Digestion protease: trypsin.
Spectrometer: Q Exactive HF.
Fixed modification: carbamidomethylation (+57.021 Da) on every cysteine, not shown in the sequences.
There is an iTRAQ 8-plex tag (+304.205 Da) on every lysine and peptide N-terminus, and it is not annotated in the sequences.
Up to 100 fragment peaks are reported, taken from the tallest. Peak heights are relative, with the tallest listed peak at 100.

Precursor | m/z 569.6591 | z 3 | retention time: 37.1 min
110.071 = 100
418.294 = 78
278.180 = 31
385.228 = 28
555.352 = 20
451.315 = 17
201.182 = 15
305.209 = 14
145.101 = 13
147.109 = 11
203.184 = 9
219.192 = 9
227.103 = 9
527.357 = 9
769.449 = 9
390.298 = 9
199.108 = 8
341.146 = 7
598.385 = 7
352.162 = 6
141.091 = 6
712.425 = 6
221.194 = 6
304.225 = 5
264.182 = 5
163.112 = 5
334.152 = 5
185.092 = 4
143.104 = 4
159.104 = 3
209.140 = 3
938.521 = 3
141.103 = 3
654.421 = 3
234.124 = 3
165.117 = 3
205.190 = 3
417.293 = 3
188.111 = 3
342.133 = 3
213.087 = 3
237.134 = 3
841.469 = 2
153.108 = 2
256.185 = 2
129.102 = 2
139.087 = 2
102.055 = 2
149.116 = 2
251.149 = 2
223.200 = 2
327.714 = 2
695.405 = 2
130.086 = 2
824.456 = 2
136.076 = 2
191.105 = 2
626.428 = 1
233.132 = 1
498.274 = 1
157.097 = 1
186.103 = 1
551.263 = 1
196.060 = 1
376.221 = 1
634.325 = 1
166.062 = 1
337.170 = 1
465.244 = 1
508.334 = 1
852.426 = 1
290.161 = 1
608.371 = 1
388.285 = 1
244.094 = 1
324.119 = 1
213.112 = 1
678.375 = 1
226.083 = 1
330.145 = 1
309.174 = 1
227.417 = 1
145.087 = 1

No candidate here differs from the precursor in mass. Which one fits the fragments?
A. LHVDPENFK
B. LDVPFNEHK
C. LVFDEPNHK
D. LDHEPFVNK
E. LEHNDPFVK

The answer is A, LHVDPENFK.

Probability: 0.99
Ion assignments: y1 +K = 451.315, y2 +F = 598.385, y3 +N = 712.425, y4 +E = 841.469, y5 +P = 938.521, b1 +L = 418.294, b2 +H = 555.352, b2(2+) = 278.180, b3 +V = 654.421, b3(2+) = 327.714, b4 +D = 769.449, b4(2+) = 385.228, b6(2+) +PE = 498.274, y3-NH3 = 695.405, b4-H2O(2+) = 376.221, a1 = 390.298, a2 = 527.357, a3 = 626.428, internal DP-CO = 185.092, internal PE-CO = 199.108, internal HV-CO = 209.140, internal DP = 213.087, internal EN-H2O = 226.083, internal PE = 227.103, internal HV = 237.134, internal EN = 244.094, internal PEN = 341.146, internal HVD = 352.162, immonium E = 102.055, immonium H = 110.071, whole tag = 305.209